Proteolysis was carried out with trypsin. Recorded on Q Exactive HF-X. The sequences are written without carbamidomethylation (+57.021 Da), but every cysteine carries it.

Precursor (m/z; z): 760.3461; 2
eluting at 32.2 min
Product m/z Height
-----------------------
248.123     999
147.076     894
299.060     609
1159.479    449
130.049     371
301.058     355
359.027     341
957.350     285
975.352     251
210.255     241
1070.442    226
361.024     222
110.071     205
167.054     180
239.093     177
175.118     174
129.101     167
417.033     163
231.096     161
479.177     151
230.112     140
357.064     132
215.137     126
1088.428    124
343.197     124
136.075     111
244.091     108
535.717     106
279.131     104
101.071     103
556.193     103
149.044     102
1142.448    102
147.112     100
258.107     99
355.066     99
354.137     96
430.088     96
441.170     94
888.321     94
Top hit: DTHSDSTSGSLALTQ
Assignment confidence: 99%
Theoretical neutral mass: 1518.6798 Da
Intensity explained: 58%
Bond coverage: 9 of 14
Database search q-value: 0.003
Measured neutral mass: 1518.678 Da
Peptide ends: one end was not made by the enzyme
Residues the ladder does not order: D1-H3, S6-G9
Ion assignments: y1 (147.076) | y2 (248.123) | b3 (354.137) | b4 (441.170) | b5 (556.193) | b9 (888.321) | b10 (975.352) | b11 (1088.428) | b12 (1159.479) | y1-NH3 (130.049) | y2-H2O (230.112) | y2-NH3 (231.096) | y3-H2O (343.197) | b10-H2O (957.350) | b10-H2O(2+) (479.177) | b11-H2O (1070.442) | b11-H2O(2+) (535.717) | internal LT (215.137) | immonium Q (101.071) | immonium H (110.071)